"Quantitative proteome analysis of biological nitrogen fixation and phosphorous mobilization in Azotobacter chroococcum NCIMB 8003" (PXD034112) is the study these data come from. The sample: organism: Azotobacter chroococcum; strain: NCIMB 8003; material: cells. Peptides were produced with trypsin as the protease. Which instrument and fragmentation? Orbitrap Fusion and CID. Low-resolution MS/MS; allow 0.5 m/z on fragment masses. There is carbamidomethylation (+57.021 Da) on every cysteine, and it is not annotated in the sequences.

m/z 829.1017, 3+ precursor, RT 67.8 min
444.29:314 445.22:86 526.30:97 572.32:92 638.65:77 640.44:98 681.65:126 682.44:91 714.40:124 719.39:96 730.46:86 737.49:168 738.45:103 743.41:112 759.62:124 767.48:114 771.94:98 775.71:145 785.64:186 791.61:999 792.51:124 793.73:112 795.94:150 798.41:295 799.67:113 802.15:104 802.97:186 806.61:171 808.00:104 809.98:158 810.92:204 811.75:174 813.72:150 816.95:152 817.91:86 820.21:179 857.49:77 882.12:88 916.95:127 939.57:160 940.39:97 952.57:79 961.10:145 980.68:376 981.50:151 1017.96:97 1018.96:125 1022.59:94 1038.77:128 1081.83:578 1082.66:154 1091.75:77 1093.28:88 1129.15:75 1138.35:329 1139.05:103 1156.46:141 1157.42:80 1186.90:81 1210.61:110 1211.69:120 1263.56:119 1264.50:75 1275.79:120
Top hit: IPLSDGAGEVLAVGSGVDEFKPGDR, probability 0.99
Mass error: +13.5 ppm
Bonds covered: 12 of 24
Measured neutral mass: 2484.283 Da
Residues whose order the peaks leave open: S4-D5, G6-A7, G8-V10, L11-V13, S15-E19, P22-D24
Labelled peaks: 444.29 (y(4)), 572.32 (y(5)), 719.39 (y(6)), 1263.56 (y(12)), 916.95 (y(18)²⁺), 980.68 (y(20)²⁺), 1081.83 (y(22)²⁺), 1138.35 (y(23)²⁺), 1186.90 (y(24)²⁺), 791.61 (y(24)³⁺), 526.30 (b(5)), 939.57 (b(10)), 640.44 (b(14)²⁺), 1156.46 (b(24)²⁺), 1129.15 (y(23)-H2O²⁺), 445.22 (y(4) iso1), 940.39 (b(10) iso1), 1264.50 (y(12) iso1)